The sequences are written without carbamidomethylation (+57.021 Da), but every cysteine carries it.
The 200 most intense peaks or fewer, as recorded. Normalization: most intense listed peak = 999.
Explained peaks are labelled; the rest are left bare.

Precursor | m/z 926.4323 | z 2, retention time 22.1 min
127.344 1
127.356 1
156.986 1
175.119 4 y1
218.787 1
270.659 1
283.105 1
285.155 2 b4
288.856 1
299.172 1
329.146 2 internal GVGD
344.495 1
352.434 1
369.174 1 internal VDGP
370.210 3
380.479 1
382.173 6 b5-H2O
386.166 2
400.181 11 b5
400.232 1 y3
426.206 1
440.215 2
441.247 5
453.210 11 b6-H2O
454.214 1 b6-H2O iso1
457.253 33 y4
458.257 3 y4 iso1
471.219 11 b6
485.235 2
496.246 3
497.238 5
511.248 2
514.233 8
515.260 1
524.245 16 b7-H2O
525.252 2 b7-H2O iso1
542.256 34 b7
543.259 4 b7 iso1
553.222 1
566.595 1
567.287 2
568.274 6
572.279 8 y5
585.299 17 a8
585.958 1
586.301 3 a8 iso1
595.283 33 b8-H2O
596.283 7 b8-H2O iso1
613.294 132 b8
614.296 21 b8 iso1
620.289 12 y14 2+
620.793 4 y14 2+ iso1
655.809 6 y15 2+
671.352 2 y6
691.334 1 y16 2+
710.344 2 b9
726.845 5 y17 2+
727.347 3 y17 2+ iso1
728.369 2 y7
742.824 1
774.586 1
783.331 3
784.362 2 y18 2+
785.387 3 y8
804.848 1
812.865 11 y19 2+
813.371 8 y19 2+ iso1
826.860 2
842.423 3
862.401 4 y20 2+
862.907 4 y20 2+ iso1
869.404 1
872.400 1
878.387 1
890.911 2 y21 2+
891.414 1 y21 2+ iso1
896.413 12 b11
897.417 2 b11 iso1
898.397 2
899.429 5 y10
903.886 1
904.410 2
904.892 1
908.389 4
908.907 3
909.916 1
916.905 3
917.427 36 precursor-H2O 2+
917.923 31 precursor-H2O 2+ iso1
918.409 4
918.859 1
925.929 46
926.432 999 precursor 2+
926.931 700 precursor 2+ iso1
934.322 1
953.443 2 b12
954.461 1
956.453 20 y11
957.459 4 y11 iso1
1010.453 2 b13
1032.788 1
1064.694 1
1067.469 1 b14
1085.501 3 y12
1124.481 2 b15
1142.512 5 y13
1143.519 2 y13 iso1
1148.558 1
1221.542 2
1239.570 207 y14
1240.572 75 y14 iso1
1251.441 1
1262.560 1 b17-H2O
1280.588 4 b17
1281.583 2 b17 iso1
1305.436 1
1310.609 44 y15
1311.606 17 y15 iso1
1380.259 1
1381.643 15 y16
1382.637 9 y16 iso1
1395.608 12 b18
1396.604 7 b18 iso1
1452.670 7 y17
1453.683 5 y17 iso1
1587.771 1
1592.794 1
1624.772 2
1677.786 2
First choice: AGVGDAAAPGEGGGGGVDGPQR
ID confidence: 99%
Also possible: -
Mods: none; Precursor error: -0.4 ppm; Share of listed intensity explained: 94%; Cleavages seen: 20 of 21; Neutral mass: 1850.850 Da; Order not shown by the fragments: P20-Q21

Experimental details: Sample details: run type: standard. Fragmentation was carried out by HCD. The sample consists of synthetic peptides.